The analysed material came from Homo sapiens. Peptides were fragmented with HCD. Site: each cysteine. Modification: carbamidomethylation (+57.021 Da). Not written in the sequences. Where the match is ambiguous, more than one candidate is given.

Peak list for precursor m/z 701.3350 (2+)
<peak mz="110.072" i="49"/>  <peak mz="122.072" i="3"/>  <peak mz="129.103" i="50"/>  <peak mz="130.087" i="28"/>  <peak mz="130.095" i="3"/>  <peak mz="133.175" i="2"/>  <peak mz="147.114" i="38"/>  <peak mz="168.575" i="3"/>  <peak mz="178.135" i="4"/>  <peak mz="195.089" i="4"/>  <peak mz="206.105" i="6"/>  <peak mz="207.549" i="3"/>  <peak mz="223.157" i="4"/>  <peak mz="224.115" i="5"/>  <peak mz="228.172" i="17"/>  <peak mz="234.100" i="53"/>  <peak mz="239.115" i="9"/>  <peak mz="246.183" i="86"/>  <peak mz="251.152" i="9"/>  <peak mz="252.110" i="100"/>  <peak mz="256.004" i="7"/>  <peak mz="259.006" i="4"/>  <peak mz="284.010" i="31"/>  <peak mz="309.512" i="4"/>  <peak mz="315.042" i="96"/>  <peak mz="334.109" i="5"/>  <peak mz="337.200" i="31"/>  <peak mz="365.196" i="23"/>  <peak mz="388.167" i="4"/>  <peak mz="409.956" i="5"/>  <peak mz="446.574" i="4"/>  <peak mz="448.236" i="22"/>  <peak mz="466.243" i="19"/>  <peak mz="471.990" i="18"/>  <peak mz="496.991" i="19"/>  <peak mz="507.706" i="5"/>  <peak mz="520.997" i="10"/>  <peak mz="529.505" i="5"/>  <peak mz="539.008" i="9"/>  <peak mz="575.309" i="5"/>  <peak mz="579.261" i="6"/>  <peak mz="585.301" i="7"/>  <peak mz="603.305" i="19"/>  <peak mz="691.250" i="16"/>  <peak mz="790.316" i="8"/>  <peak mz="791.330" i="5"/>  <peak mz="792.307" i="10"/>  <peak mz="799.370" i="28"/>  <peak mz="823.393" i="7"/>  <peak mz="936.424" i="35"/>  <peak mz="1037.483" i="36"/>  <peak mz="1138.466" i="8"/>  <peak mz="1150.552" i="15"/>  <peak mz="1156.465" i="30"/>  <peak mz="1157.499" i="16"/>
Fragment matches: y1 +K at 147.11, y2 +V at 246.18, y4 +SD at 448.24, y7 +GYM at 799.37, y8 +H at 936.42, y9 +T at 1037.48, y10 +L at 1150.55, b3 +GGH at 252.11, b4 +L at 365.20, b5 +T at 466.24, b6 +H at 603.31, b8 +GY at 823.39, b11 +MSD at 1156.47, y1-H2O at 129.10, y1-NH3 at 130.09, y2-H2O at 228.17, b3-H2O at 234.10, b6-H2O at 585.30, b11-H2O at 1138.47, a3 at 224.12, a4 at 337.20, a6 at 575.31, int GH at 195.09, int HL-CO at 223.16, int TH at 239.12, int HL at 251.15, int MSD at 334.11, H immonium at 110.07
Shortlist:
1. GGHLTHGYMSDVK, 99%
Mods: none | Backbone bonds with an ion: 8 of 12 | Precursor neutral mass: 1400.655 Da | Order taken from the database: G1-H3, G7-Y8, S10-D11